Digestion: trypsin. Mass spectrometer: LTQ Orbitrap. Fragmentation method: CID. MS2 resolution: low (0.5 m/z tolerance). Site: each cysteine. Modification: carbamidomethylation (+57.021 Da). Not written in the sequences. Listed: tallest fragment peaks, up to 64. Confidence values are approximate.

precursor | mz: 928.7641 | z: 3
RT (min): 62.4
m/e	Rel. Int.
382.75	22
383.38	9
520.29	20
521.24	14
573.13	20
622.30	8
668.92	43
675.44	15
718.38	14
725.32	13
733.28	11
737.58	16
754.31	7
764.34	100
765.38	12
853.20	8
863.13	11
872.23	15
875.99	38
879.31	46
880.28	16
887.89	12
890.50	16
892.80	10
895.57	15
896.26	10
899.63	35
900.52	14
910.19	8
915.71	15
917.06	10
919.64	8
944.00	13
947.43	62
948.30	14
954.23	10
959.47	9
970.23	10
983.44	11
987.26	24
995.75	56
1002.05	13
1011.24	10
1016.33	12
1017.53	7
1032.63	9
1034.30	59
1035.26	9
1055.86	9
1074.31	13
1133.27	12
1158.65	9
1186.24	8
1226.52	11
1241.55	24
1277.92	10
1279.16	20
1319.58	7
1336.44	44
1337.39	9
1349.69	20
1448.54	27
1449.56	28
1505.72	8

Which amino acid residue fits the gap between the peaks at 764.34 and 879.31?
The gap amounts to 114.97; the matching residue is aspartate (D) at residue mass 115.03.

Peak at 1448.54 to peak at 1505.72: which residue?
Measured gap 57.18 versus residue mass 57.02: a match to glycine (G).

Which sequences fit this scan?
* [-17.0265]-QPAWRDPLSPFAVGGDDLDPFGCQR | 99%

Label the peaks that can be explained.
y6 (764.34), b8 (947.43), b9 (1034.30), y7 (879.31), y12 (1336.44), y12 2+ (668.92), y16 2+ (875.99), b13 isotope (1449.56), b13 (1448.54), b23 2+ (1241.55), y6 2+ (382.75), b12 (1349.69), y4 (520.29), y7 isotope (880.28), b12 2+ (675.44), y13 2+ (718.38), b8 isotope (948.30), b13 2+ (725.32), b19-H2O 2+ (1002.05), b21 2+ (1133.27), y6 isotope (765.38), b17-H2O 2+ (887.89), b19 2+ (1011.24), b9 isotope (1035.26), b5 (622.30), b14 (1505.72), y17 2+ (919.64), y17-H2O 2+ (910.19), y12-NH3 (1319.58), y14 2+ (754.31)

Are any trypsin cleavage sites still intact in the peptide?
No cut occurred after R5, so the count is 1.

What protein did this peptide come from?
Proteasome inhibitor PI31 subunit (Psmf1, Q8BHL8), residues 181 to 205.

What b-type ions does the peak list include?
b5, b8, b9, b12, b13, b14, b19, b21 and b23.